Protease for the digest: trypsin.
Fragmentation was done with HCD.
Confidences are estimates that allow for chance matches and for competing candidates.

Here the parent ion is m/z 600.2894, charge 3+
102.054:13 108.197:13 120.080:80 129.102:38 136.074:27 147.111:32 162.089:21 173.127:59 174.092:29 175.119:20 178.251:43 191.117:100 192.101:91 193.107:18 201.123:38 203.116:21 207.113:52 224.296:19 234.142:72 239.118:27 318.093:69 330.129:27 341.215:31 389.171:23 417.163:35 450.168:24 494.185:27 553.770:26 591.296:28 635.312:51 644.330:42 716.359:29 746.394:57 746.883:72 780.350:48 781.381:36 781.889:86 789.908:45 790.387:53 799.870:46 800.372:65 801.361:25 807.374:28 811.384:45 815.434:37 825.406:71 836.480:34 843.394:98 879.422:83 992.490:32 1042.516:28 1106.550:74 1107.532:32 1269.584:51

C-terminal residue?
Lysine, written K.

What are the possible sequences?
ISDDVYNIVM(ox)ENKDK (very high)

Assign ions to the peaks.
102.054 imm E, 129.102 y1-H2O, 136.074 imm Y, 147.111 y1, 173.127 a2, 201.123 b2, 318.093 internal SDD, 330.129 internal DDV, 417.163 internal SDDV, 553.770 y9^2, 635.312 y10^2, 716.359 y6-CH4SO, 780.350 y6, 799.870 y13^2, 800.372 y13^2 M+1, 811.384 y14-CH4SO^2, 843.394 y14^2, 879.422 y7, 992.490 y8, 1106.550 y9

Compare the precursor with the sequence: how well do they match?
The computed m/z is 600.2891; the error is therefore +0.5 ppm.

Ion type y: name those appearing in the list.
y1, y6, y7, y8, y9, y10, y13 and y14.

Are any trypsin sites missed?
Missed after K13; count 1.